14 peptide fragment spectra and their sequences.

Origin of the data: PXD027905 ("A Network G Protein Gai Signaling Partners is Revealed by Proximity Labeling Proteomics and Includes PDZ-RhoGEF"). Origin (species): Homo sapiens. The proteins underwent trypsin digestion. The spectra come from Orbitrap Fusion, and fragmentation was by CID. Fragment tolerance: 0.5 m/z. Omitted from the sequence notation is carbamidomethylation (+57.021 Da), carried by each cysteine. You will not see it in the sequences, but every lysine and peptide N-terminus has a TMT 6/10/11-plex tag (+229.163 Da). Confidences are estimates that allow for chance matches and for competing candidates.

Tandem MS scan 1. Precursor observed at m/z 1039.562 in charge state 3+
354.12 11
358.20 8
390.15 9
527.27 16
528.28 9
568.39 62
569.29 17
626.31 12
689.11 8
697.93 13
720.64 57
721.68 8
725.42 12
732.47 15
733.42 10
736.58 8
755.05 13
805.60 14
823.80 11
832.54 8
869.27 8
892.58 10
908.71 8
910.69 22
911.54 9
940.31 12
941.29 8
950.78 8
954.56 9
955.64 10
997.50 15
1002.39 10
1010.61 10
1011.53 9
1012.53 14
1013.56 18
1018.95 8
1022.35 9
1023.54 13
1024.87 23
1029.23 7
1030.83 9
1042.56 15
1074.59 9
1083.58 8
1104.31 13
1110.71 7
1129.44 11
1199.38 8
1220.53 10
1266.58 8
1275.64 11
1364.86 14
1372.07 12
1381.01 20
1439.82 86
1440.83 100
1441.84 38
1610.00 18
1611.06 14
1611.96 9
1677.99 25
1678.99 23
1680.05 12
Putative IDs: {"QPIPASSMPQQIGIPTSSLTQVVHSAGR": 0.90}
Protein match: Serine/threonine-protein kinase WNK1 (WNK1, Q9H4A3)
Species: Homo sapiens
Fragment matches:
1439.82	y14
568.39	b3
720.64	y14^2
1677.99	b14
1678.99	b14 13C
910.69	b7
1610.00	y16
569.29	b3 13C
527.27	y5
1611.06	y16 13C
805.60	y16^2 or b6-H2O
697.93	b11^2
1104.31	y21^2
1023.54	b8-H2O
626.31	y6
725.42	y7
1275.64	y25^2
892.58	b7-H2O
911.54	b7 13C
954.56	y9
390.15	y4
736.58	b5 or y21^3
358.20	b1
1110.71	a9

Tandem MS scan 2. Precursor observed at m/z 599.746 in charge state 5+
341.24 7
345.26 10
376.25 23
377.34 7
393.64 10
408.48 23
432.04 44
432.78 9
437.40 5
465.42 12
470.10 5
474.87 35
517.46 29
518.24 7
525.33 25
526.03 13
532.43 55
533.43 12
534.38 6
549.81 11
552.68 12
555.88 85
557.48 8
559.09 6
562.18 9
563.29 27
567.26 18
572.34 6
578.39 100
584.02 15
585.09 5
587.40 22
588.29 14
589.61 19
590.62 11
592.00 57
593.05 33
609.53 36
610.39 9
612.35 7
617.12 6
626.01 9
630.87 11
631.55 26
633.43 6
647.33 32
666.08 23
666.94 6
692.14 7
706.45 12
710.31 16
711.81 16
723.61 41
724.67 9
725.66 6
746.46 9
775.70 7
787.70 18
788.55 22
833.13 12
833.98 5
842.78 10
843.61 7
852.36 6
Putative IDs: {"DLKPHEDQQDINKDVGVK": 0.99}
Protein match: Erbin (ERBIN, Q96RT1)
Species: Homo sapiens
Fragment matches:
555.88	b10^3
532.43	y3
723.61	y9^2
609.53	y7^2
647.33	b7^2
631.55	y4 or b12^3
525.33	b5^2 or y10^3
408.48	b3^2
376.25	y1
666.08	y8^2
787.70	y10^2 or a3
533.43	y3 13C
833.13	b10^2
345.26	b1
746.46	y5
775.70	b9^2
377.34	y1 13C

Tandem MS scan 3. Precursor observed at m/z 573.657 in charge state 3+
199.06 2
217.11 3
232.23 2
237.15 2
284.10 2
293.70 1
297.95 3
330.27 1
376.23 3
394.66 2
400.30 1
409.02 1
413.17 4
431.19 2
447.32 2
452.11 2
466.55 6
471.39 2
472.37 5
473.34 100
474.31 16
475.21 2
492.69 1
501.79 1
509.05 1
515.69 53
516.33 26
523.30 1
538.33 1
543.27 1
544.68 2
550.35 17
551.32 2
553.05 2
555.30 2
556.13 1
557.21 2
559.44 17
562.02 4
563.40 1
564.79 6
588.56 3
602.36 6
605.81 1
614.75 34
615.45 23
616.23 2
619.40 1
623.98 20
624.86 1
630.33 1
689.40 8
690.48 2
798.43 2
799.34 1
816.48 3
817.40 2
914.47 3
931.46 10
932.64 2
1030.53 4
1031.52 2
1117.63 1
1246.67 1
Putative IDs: {"SIEASVDVSEPK": 0.99}
Protein match: Protein AHNAK2 (AHNAK2, Q8IVF2)
Species: Homo sapiens
Fragment matches:
473.34	y2
515.69	b8^2
614.75	b10-H2O^2
623.98	b10^2
550.35	b9-H2O^2
559.44	b9^2 or b3
474.31	y2 13C
931.46	b7
689.40	y4
602.36	y3
1030.53	b8
376.23	y1
816.48	b6
817.40	b6 13C
1031.52	b8 13C
690.48	y4 13C
932.64	b7 13C
1246.67	b10
1117.63	b9

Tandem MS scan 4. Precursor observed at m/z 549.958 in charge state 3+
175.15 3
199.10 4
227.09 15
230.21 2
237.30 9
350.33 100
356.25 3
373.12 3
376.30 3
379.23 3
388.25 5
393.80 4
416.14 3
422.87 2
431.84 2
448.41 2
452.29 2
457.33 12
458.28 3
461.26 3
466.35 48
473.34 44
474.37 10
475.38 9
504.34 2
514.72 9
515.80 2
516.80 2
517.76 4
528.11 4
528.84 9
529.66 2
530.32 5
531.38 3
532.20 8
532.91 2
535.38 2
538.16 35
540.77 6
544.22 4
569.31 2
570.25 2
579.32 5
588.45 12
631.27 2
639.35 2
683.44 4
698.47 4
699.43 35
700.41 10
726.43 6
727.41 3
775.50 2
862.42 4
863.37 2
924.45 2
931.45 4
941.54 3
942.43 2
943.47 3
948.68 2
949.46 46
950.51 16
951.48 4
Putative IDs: {"AQSGSDSSPEPK": 0.99}
Protein match: Serine/arginine repetitive matrix protein 2 (SRRM2, Q9UQ35)
Species: Homo sapiens
Fragment matches:
350.33	y4^2
466.35	b8-H2O^2
949.46	b8
473.34	y2
699.43	y4
538.16	y8^2
950.51	b8 13C
588.45	b10^2
700.41	y4 13C
474.37	y2 13C
514.72	b9-H2O^2
237.30	y2^2
388.25	b6^2
862.42	b7
931.45	b8-H2O
376.30	y1
775.50	b6
431.84	b7^2
863.37	b7 13C

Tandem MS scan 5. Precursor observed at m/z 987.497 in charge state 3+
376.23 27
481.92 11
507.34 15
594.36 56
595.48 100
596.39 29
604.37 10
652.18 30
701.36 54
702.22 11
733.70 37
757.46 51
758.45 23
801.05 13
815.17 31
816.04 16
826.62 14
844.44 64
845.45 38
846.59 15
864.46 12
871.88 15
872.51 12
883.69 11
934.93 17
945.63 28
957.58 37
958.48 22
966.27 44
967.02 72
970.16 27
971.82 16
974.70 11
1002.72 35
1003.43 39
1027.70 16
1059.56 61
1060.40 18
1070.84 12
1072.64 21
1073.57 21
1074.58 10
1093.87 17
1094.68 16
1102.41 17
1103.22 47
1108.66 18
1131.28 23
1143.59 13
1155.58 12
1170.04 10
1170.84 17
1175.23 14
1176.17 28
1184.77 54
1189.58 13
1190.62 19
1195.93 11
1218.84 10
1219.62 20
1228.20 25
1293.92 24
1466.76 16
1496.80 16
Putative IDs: {"RAEDYPIDLYYLM[Oxidation]DLSYSMK": 0.99}
Protein match: Integrin beta-1 (ITGB1, P05556)
Species: Homo sapiens
Fragment matches:
595.48	b8^2
844.44	y5
594.36	y3
701.36	b4
757.46	y4
845.45	y5 13C
957.58	y6
733.70	b10^2
1002.72	b14^2
815.17	b11^2
652.18	b9^2
376.23	y1
758.45	y4 13C
958.48	y6 13C
1072.64	y7
1219.62	y8
934.93	y13-H2O^2
1102.41	b16^2
507.34	y2
1175.23	b17-H2O^2
1189.58	b8
864.46	b5
702.22	b4 13C

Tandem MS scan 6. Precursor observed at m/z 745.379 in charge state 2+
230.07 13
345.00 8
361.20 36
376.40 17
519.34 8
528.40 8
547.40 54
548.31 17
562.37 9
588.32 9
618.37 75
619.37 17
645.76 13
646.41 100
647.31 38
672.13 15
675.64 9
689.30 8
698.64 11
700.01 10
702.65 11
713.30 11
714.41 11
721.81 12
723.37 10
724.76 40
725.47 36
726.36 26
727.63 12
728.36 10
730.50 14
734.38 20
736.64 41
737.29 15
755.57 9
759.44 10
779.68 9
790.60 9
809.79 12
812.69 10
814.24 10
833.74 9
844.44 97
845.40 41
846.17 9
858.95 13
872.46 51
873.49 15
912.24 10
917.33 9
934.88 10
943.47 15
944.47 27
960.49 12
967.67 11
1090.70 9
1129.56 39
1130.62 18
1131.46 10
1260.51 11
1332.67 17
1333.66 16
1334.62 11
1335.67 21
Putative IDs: {"MWVPESPVCR": 0.90}
Protein match: Junctional cadherin 5-associated protein (JCAD, Q9P266)
Species: Homo sapiens
Fragment matches:
646.41	b3
844.44	y7
618.37	y5
547.40	b2
872.46	b5
736.64	prec-H2O^2
845.40	y7 13C
1129.56	y9
647.31	b3 13C
361.20	b1
725.47	b4-H2O
1130.62	y9 13C
548.31	b2 13C
619.37	y5 13C
943.47	y8
873.49	b5 13C
519.34	a2

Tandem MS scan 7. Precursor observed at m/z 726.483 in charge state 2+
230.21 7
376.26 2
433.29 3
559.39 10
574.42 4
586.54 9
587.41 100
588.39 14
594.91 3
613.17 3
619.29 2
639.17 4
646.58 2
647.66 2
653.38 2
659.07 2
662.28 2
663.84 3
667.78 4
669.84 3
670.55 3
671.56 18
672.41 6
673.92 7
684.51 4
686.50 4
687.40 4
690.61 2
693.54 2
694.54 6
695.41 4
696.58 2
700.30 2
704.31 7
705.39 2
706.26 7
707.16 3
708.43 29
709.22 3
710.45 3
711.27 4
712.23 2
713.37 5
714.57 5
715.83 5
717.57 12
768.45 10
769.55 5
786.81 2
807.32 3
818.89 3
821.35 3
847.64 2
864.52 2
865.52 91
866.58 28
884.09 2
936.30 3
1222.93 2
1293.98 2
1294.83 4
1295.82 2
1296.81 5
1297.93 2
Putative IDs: {"KPPPPTK": 0.95}
Protein match: Protein PRRC2A (PRRC2A, P48634)
Species: Homo sapiens
Fragment matches:
587.41	b1
865.52	y6
866.58	y6 13C
671.56	y4
588.39	b1 13C
717.57	prec-H2O^2
559.39	a1
768.45	y5
672.41	y4 13C
769.55	y5 13C
574.42	y3
684.51	b2
433.29	y6^2
653.38	y4-H2O
376.26	y1

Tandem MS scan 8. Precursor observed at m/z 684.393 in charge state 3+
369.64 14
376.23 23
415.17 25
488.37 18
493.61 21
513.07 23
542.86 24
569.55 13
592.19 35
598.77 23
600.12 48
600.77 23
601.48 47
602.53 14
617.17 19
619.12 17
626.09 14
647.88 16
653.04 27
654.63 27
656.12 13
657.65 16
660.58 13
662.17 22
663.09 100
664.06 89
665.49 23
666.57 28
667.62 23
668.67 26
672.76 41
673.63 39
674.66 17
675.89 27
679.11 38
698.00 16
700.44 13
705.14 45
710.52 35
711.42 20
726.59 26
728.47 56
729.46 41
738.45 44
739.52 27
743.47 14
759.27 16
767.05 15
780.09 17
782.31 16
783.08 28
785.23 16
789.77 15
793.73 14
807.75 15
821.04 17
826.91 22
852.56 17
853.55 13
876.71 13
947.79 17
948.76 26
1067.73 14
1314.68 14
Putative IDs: {"AVLSQPCNTLHLTVLR": 0.90}
Protein match: Ligand of Numb protein X 2 (LNX2, Q8N448)
Species: Homo sapiens
Fragment matches:
728.47	b5
601.48	y5
738.45	y6
710.52	b5-H2O
739.52	y6 13C
726.59	y12^2
600.77	b9^2
826.91	y14^2
711.42	b5-H2O 13C
488.37	y4
782.31	b12^2
657.65	b10^2
602.53	y5 13C

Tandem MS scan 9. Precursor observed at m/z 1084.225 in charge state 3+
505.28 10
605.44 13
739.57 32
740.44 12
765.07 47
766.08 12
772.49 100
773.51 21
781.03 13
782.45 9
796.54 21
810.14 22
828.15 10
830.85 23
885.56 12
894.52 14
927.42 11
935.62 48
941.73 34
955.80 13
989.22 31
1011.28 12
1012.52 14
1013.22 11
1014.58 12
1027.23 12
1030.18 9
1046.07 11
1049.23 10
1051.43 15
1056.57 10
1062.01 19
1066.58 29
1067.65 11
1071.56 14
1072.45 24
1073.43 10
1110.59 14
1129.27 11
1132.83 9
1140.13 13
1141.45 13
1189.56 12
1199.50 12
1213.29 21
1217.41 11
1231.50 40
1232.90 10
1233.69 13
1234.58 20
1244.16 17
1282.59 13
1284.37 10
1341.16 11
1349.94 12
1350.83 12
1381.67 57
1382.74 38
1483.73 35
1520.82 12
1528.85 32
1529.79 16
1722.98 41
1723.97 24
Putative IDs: {"VFLEDTGQDFPLMPNEESSLPAVEK": 0.90}
Protein match: Golgin subfamily B member 1 (GOLGB1, Q14789)
Species: Homo sapiens
Fragment matches:
772.49	y5
1381.67	b10
935.62	y15^2
765.07	y12^2
1722.98	b13
1382.74	b10 13C
1528.85	y12
1066.58	y17^2
1723.97	b13 13C
830.85	y13^2
773.51	y5 13C
796.54	b12^2
1234.58	b9
1529.79	y12 13C
1140.13	b18^2
885.56	y6
505.28	y2

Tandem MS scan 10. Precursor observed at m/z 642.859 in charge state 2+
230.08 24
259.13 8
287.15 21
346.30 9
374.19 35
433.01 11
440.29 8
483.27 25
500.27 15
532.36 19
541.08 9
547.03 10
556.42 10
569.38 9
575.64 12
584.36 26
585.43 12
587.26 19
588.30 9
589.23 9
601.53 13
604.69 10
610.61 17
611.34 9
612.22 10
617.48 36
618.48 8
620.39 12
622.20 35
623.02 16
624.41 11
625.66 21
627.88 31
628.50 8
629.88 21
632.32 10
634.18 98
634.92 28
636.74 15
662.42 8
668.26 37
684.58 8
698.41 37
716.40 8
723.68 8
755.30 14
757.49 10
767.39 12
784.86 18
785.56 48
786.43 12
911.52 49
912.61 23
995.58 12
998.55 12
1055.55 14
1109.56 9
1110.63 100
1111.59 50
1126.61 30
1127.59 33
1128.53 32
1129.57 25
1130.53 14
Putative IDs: {"GSPLNSPLDR": 0.99}
Protein match: Protein phosphatase 1 regulatory subunit 29 (ELFN2, Q5R3F8)
Species: Homo sapiens
Fragment matches:
1110.63	b9
634.18	prec-H2O^2
1111.59	b9 13C
911.52	y8
785.56	b6
698.41	b5
374.19	b2
584.36	b4
483.27	y4-NH3
912.61	y8 13C
287.15	b1
587.26	y5
500.27	y4
585.43	b4 13C
998.55	y9
786.43	b6 13C
767.39	b6-H2O
995.58	b8
556.42	a4
757.49	a6
346.30	a2
588.30	y5 13C
259.13	a1

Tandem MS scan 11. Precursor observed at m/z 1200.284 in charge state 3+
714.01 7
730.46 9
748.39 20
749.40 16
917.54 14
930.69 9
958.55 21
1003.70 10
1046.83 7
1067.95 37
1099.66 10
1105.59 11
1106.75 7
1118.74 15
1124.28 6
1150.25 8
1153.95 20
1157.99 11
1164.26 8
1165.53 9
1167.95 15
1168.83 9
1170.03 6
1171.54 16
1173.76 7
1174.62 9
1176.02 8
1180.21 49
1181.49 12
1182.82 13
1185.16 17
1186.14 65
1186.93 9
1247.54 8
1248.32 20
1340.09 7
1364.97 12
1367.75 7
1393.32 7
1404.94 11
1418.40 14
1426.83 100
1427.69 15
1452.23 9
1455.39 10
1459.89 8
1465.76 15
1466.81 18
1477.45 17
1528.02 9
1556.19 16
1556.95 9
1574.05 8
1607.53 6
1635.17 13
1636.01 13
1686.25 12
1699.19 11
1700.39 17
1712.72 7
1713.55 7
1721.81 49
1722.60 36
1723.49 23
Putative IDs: {"TGTGTTPLFSTATPGYTMASGSVYSPPTRPLPR": 0.90}
Protein match: Teneurin-3 (TENM3, Q9P273)
Species: Homo sapiens
Fragment matches:
1426.83	y13
1067.95	y20^2
958.55	b8
1153.95	y22^2
748.39	b6
1556.19	y30^2
1427.69	y13 13C
1465.76	b13
1635.17	y32^2
1105.59	b9
1174.62	b10-H2O
730.46	b6-H2O
1247.54	y24^2
1150.25	b22-H2O^2
1712.72	b32^2
714.01	y13^2
1106.75	b9 13C

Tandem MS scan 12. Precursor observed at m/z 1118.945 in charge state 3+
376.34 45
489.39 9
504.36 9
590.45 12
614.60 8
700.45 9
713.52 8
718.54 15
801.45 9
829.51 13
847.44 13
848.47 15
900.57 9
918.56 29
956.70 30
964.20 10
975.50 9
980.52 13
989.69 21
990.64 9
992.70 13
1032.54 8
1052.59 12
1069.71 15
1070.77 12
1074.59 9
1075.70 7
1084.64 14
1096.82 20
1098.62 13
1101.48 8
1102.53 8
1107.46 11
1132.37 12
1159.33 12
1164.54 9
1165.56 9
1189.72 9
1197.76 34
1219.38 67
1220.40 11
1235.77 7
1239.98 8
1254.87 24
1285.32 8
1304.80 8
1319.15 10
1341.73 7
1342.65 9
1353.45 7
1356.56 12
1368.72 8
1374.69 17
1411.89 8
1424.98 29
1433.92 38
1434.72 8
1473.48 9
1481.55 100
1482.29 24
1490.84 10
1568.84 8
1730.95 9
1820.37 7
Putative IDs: {"GLTIVGSVIQGSFLESYGEAQAAEQTIK": 0.99}
Protein match: Solute carrier family 12 member 4 (SLC12A4, Q9UP95)
Species: Homo sapiens
Fragment matches:
1481.55	b27-H2O^2
1219.38	b22^2
376.34	y1
1433.92	b26^2
1197.76	b10
956.70	b8
918.56	y6
1424.98	b26-H2O^2
1254.87	b11 or b23^2
989.69	y7
1374.69	y11
718.54	y4
1069.71	b9
847.44	y5
829.51	y5-H2O
1070.77	b9 13C
590.45	y3
1319.15	b24^2
489.39	y2
700.45	y4-H2O
801.45	b14^2
990.64	y7 13C
900.57	y6-H2O or b16-H2O^2
1730.95	b15
713.52	b5
614.60	b4
1341.73	b12

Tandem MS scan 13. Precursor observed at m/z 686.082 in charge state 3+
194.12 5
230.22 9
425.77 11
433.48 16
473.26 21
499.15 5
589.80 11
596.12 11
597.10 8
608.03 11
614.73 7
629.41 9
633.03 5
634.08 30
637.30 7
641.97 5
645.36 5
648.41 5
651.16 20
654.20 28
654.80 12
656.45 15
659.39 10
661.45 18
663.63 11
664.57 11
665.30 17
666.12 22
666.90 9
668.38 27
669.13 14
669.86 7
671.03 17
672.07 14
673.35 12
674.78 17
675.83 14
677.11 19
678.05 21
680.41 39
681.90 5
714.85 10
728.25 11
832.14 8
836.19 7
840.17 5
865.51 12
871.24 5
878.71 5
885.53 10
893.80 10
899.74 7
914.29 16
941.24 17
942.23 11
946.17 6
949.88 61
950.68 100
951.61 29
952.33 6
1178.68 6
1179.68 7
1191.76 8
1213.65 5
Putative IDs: {"GSFKPSEHVKPR": 0.95}
Protein match: Interleukin-4 receptor subunit alpha (IL4R, P24394)
Species: Homo sapiens
Fragment matches:
680.41	prec-H2O^3
665.30	b8^2
433.48	y5^2
865.51	y5
589.80	y8^2
885.53	y11^2
714.85	b9^2
629.41	y3
1191.76	b7
1178.68	y8
878.71	b4

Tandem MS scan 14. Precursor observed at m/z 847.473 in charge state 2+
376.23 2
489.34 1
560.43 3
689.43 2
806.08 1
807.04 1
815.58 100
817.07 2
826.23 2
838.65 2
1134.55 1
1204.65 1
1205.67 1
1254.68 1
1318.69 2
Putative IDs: {"M[Oxidation]ICQQVEAIK": 0.90}
Fragment matches:
560.43	y3
376.23	y1
1318.69	b9
689.43	y4
1134.55	b7
489.34	y2